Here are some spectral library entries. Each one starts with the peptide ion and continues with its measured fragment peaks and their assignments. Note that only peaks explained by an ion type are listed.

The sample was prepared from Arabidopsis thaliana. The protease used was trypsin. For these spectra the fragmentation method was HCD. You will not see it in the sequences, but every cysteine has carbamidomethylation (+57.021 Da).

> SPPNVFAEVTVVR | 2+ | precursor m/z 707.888
(1230.680, 999) y11|(920.519, 553) y8|(157.097, 478) a2|(664.374, 319) y12 2+|(773.455, 265) y7|(185.092, 221) b2|(212.103, 193) internal-PN|(1019.588, 184) y9
(1133.633, 146) y10|(702.418, 135) y6|(175.119, 119) y1|(311.171, 105) internal-PNV|(573.368, 92) y5|(1213.658, 76) y11-NH3|(264.135, 68) b3-H2O|(396.187, 62) b4
(201.123, 51) internal-VT
Probability: 99%